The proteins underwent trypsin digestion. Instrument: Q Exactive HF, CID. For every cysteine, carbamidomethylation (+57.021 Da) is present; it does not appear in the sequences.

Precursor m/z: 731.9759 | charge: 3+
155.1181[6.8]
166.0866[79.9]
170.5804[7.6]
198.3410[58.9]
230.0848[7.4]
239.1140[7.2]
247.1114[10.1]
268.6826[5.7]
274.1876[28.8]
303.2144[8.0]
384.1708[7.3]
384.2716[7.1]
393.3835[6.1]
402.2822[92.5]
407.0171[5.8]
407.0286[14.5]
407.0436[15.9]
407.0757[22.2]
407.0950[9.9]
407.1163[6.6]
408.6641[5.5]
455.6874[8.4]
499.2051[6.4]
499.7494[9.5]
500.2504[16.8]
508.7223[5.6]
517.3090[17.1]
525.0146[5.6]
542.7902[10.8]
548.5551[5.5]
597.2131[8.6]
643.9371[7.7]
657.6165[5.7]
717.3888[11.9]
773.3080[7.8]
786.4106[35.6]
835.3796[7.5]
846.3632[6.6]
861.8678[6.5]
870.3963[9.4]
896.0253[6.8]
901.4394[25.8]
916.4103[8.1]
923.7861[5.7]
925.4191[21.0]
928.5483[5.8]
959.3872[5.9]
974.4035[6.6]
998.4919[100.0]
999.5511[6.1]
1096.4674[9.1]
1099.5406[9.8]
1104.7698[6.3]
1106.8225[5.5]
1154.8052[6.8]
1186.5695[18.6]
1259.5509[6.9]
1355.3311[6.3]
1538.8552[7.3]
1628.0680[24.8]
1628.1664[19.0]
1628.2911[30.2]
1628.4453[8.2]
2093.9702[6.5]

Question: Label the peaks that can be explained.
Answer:
internal HT 239.1140
b2 247.1114
y2 303.2144
b3 384.1708
y3-H2O 384.2716
y3 402.2822
b7++ 455.6874
b8++ 499.2051
y9-H3PO4++ 499.7494
internal EDVR 500.2504
y4 517.3090
y6 717.3888
b6 773.3080
y7-H3PO4 786.4106
b7-CH4SO 846.3632
y8-H3PO4 901.4394
y16-H3PO4++ 925.4191
y16++ 974.4035
y9-H3PO4 998.4919
y9 1096.4674
y10-H3PO4 1099.5406
y11-H3PO4 1186.5695

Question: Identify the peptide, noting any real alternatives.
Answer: VM[+15.9949]HTQCHSTPDS[+79.9663]AEDVRK
Estimated probability: 99%

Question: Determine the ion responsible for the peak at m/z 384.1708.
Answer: Peak at m/z 384.1708, assigned b3: the first 3 residues (VMH), charge 1+.

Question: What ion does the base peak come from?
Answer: The m/z 998.4919 peak is y9-H3PO4, meaning the last 9 residues (PDSAEDVRK), charge 1+ after loss of phosphoric acid.

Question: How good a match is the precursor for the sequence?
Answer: The deviation from the calculated m/z of 731.9733 is +3.6 ppm.